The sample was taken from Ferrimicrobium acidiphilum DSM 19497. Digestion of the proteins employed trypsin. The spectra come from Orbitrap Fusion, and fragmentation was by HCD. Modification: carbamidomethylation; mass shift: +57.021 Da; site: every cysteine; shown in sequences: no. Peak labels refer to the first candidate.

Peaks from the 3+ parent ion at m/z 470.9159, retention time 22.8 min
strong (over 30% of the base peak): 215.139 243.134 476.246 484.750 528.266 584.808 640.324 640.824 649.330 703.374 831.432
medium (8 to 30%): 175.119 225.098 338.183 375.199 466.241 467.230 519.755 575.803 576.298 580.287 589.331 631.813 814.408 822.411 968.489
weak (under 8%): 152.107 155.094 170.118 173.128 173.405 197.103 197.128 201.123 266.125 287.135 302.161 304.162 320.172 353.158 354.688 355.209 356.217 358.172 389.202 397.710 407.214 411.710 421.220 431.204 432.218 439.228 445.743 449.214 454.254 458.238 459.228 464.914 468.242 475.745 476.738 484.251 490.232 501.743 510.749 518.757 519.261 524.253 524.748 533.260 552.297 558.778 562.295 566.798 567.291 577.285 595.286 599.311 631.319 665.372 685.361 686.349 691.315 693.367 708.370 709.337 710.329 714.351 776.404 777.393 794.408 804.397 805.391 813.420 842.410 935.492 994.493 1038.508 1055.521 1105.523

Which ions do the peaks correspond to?
175.12 -> y1, 304.16 -> y2, 375.20 -> y3, 476.25 -> y4, 589.33 -> y5, 703.37 -> y6, 831.43 -> y7, 968.49 -> y8, 484.75 -> y8^2, 1055.52 -> y9, 528.27 -> y9^2, 584.81 -> y10^2, 649.33 -> y11^2, 243.13 -> b2, 356.22 -> b3, 708.37 -> b6, 354.69 -> b6^2, 822.41 -> b7, 411.71 -> b7^2, 935.49 -> b8, 287.14 -> y2-17, 358.17 -> y3-17, 458.24 -> y4-18, 685.36 -> y6-18, 686.35 -> y6-17, 813.42 -> y7-18, 814.41 -> y7-17, 407.21 -> y7-18^2, 475.75 -> y8-18^2, 519.26 -> y9-18^2, 519.76 -> y9-17^2, 575.80 -> y10-18^2, 576.30 -> y10-17^2, 640.32 -> y11-18^2, 562.30 -> b5-18, 804.40 -> b7-18, 805.39 -> b7-17, 215.14 -> a2, 464.91 -> parent-18^3, 173.13 -> LS-28 internal, 197.10 -> SH-28 internal, 201.12 -> LS internal, 225.10 -> SH internal, 266.13 -> HQ internal, 320.17 -> LSH-18 internal, 338.18 -> LSH internal, 353.16 -> SHQ internal, 466.24 -> LSHQ internal, 640.82 -> y11-18^2 13C

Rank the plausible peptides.
LELSHQNLTAER - confident

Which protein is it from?
RNA polymerase sigma factor (hrdB, A0A0D8FVI3), residues 47 to 58.

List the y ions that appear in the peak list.
y1, y2, y3, y4, y5, y6, y7, y8, y9, y10 and y11.

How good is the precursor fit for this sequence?
-0.3 ppm, based on a calculated m/z of 470.9160.

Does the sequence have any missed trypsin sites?
No missed cleavages.